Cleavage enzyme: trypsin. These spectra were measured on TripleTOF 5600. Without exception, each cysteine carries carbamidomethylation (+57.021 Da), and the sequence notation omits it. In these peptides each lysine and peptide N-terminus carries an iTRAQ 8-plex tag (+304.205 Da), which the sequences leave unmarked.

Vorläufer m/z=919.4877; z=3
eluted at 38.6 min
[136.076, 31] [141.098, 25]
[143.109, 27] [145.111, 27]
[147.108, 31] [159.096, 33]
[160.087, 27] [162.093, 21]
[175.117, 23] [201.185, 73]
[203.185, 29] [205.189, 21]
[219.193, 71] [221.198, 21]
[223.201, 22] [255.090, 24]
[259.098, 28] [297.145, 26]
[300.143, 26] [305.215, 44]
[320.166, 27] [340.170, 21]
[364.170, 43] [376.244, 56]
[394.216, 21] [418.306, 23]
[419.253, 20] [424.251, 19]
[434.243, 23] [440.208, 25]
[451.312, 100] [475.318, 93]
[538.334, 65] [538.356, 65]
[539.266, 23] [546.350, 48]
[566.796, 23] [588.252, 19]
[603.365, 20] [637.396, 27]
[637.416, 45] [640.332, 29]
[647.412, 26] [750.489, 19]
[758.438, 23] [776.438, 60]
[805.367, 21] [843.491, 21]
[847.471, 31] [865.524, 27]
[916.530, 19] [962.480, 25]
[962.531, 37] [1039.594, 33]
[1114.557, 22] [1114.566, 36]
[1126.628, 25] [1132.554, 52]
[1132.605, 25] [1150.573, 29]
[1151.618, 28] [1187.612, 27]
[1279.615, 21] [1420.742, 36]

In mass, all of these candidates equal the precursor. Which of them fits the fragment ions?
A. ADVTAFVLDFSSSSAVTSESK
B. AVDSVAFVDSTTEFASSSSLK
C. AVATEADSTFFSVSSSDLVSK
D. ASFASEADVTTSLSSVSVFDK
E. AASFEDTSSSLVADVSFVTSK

Answer: C

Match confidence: very high
Assignments:
376.244 → b1
424.251 → y5-H2O 2+
451.312 → y1
475.318 → b2
538.356 → y2
546.350 → b3
637.416 → y3
647.412 → b4
750.489 → y4
758.438 → b5-H2O
776.438 → b5
847.471 → b6
865.524 → y5
1039.594 → y7
1126.628 → y8
1132.554 → y19-H2O 2+
1150.573 → b9
1279.615 → b10-H2O